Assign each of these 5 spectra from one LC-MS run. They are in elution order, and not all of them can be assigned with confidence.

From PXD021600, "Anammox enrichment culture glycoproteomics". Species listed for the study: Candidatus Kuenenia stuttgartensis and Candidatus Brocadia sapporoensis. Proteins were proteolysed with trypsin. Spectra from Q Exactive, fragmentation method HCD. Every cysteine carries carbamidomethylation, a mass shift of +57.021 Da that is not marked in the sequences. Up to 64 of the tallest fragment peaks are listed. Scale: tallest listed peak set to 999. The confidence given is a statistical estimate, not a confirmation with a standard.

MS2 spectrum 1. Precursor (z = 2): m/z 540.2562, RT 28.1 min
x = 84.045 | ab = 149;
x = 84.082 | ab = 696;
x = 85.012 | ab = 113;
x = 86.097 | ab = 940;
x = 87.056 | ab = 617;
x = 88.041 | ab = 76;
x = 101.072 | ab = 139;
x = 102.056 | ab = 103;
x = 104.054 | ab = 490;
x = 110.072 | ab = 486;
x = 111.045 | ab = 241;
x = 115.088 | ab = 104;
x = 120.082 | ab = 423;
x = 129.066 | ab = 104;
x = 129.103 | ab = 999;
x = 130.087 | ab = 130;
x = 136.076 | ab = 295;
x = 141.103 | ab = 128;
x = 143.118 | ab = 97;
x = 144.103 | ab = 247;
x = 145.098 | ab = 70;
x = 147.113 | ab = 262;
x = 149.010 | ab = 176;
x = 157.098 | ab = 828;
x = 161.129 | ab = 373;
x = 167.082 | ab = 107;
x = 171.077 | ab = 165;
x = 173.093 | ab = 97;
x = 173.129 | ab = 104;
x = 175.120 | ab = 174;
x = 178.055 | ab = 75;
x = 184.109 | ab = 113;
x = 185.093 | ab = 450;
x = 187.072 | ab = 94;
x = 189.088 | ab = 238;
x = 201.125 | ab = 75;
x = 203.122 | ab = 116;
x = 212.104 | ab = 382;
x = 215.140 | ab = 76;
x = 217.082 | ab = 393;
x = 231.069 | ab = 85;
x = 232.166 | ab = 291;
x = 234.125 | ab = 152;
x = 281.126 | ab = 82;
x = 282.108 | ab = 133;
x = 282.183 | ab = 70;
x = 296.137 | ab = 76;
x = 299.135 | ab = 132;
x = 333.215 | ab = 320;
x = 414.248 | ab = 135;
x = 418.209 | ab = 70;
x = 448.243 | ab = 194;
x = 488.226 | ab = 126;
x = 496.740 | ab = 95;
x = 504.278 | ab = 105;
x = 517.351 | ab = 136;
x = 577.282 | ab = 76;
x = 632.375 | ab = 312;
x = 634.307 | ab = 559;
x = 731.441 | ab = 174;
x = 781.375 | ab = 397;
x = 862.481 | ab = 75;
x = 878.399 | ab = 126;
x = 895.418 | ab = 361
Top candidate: no reliable match

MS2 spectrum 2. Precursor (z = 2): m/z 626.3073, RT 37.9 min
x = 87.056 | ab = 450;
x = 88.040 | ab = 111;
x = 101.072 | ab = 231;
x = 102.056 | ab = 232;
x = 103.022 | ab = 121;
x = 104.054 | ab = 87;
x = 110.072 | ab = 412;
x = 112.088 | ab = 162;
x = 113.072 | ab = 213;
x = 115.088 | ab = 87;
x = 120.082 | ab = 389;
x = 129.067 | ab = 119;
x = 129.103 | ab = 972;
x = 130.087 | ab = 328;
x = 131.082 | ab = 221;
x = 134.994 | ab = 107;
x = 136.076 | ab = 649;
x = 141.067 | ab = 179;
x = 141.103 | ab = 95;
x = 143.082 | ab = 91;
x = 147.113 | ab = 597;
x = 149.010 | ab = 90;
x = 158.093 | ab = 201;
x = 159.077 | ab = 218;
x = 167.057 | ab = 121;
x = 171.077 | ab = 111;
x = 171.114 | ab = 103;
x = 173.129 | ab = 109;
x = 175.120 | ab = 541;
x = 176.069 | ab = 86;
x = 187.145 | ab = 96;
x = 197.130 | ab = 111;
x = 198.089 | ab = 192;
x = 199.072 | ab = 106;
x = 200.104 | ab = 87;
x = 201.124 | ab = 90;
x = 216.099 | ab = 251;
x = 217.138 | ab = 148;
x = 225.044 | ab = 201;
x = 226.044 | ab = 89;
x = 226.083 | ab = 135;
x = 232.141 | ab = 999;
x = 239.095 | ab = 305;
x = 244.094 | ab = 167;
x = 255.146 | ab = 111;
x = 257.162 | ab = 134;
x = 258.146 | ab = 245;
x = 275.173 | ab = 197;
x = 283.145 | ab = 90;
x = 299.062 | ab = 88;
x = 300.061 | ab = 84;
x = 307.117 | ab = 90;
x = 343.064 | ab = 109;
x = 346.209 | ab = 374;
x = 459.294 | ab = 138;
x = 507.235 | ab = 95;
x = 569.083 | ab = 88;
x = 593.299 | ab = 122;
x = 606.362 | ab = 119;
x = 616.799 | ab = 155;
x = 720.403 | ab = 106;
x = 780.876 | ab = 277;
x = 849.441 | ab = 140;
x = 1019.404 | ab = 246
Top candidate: GTNEENFLAQK via the M+1 peak - 98%
Modified residues: none
Explained intensity: 39%
Matched peaks:
immonium N 87.056
immonium Q 101.072
immonium E 102.056
immonium F 120.082
y1-H2O+ 129.103
y1-NH3+ 130.087
a2+ 131.082
b2-H2O+ 141.067
y1+ 147.113
b2+ 159.077
y2-H2O+ 257.162
y2-NH3+ 258.146
y2+ 275.173
y3+ 346.209
y4+ 459.294
y5+ 606.362
p-H2O++ 616.799
y6+ 720.403

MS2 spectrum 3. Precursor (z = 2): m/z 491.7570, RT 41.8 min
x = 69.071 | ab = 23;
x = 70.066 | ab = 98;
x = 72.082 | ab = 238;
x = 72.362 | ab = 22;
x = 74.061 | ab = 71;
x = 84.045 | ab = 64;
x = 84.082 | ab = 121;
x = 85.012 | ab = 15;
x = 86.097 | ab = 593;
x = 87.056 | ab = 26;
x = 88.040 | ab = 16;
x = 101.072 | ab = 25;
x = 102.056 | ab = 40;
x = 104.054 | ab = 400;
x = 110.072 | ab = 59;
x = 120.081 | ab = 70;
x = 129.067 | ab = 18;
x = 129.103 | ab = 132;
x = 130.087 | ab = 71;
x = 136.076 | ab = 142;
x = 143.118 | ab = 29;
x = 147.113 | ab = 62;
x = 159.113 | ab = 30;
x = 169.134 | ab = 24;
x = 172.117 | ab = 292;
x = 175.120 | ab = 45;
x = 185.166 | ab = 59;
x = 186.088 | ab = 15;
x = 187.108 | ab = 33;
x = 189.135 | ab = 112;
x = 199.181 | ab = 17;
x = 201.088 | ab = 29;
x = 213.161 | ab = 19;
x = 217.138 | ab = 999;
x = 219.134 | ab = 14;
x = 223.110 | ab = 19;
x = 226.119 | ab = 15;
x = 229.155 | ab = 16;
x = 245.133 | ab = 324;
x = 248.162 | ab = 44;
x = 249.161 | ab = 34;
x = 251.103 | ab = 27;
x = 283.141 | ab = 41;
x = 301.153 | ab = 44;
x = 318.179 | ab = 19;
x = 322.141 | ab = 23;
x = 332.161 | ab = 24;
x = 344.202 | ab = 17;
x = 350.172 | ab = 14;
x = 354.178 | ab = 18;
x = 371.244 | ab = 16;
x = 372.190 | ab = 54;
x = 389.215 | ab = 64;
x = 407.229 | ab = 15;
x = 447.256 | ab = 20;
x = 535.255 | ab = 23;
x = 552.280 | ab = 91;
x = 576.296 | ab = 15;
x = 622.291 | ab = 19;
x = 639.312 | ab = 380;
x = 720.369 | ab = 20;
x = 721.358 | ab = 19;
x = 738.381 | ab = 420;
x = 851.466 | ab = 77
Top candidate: MLVSYAE[Methyl]R - 70%; MLVSYAER[Methyl] - 20%
These differ only in where the modification sits.
Matched peaks (best match):
immonium V 72.082
immonium L/I 86.097
immonium M 104.054
immonium Y 136.076
VS-CO internal 159.113
y1+ 175.120
LV-CO internal 185.166
VS internal 187.108
LV internal 213.161
a2+ 217.138
SY-CO internal 223.110
b2+ 245.133
SY internal 251.103
y2-NH3+ 301.153
y2+ 318.179
SYA internal 322.141
VSY-H2O internal 332.161
b3+ 344.202
VSY internal 350.172
y3-NH3+ 372.190
y3+ 389.215
y4-NH3+ 535.255
y4+ 552.280
y5-NH3+ 622.291
y5+ 639.312
y6-H2O+ 720.369
y6-NH3+ 721.358
y6+ 738.381
y7+ 851.466

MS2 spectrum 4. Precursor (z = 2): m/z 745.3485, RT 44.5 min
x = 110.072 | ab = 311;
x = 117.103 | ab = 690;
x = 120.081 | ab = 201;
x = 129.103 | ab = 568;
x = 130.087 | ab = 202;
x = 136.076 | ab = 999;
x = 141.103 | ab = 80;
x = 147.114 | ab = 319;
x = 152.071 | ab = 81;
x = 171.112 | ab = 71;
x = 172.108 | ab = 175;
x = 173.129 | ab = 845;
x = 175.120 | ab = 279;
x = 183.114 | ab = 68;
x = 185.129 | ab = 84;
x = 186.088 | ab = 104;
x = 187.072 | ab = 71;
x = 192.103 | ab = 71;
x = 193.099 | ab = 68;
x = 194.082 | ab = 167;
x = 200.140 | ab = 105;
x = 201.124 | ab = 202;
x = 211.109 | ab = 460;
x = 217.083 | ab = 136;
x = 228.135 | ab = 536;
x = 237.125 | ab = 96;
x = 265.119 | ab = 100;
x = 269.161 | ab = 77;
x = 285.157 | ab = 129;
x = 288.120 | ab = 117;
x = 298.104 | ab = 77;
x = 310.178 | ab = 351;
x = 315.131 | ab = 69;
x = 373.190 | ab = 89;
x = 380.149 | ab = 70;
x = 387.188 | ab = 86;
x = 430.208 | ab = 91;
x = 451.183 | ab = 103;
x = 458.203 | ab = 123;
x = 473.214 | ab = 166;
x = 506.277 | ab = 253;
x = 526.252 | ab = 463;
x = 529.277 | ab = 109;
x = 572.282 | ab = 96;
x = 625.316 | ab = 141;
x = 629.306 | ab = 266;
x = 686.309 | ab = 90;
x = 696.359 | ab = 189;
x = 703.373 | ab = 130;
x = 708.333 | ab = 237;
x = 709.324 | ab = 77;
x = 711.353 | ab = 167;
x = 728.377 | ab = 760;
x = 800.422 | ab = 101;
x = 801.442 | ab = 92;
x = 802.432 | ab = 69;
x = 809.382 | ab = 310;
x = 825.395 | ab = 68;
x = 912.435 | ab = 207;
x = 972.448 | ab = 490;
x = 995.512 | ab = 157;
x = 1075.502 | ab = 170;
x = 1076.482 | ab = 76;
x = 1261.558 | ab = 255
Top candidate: VQGEYSEAVSEYK via the M+1 peak - 99%
Modified residues: none
Explained intensity: 42%
Matched peaks:
y1-H2O+ 129.103
y1-NH3+ 130.087
immonium Y 136.076
y1+ 147.114
a2+ 200.140
b2-NH3+ 211.109
b2+ 228.135
b3+ 285.157
SEA internal 288.120
y2+ 310.178
QGE internal 315.131
EYS internal 380.149
SEAV internal 387.188
YSEA internal 451.183
y4+ 526.252
y5+ 625.316
y12-H2O++ 686.309
y6+ 696.359
y7+ 825.395
y8+ 912.435
y9+ 1075.502
y11+ 1261.558

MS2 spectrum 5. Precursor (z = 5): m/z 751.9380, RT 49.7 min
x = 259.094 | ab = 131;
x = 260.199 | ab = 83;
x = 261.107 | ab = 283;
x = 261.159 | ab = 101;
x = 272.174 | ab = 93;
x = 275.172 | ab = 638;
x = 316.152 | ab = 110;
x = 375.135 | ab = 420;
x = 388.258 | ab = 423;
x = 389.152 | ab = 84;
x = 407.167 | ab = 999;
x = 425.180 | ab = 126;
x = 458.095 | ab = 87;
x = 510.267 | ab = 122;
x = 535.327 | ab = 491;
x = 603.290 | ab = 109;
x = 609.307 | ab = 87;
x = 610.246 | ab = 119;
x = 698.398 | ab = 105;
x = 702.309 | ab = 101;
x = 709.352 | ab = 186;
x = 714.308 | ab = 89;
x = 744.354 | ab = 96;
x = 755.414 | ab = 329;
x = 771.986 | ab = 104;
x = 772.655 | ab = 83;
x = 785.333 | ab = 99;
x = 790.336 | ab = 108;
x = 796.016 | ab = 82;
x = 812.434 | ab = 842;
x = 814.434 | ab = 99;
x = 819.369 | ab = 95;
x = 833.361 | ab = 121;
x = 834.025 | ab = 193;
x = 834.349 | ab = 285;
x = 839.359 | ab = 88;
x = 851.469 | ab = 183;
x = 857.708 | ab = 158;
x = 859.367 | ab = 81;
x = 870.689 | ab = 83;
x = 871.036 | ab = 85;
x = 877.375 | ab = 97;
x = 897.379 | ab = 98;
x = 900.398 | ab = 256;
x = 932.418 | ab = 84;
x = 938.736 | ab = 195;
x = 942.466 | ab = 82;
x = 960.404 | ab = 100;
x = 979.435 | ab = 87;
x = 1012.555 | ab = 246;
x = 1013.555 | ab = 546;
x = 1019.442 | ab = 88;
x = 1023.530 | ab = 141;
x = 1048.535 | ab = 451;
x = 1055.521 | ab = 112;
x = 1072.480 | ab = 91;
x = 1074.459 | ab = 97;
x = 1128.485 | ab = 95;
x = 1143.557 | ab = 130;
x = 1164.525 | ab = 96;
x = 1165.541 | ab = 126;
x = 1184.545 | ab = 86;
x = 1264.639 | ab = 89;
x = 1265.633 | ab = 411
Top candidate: SVEEPSRDYTHSNYSQEHSHEAQNEGGYFLAGK via the M+2 peak - 55%; SVEEPSRDYTHSN[Deamidated]YSQEHSHEAQNEGGYFLAGK via the M+1 peak - 20%; SVEEPSRDYTHSNYSQ[Deamidated]EHSHEAQNEGGYFLAGK via the M+1 peak - 10%
Either deamidation, or the instrument picked a heavier isotope.
Organism: Kuenenia stuttgartiensis
Matched peaks (best match):
y3+ 275.172
b3+ 316.152
y4+ 388.258
SHEA internal 425.180
y5+ 535.327
y6+ 698.398
y7+ 755.414
y8+ 812.434
b14++ 833.361
b21+++ 834.025
b22+++ 857.708
b27+++ 1019.442
y10+ 1055.521
b10+ 1164.525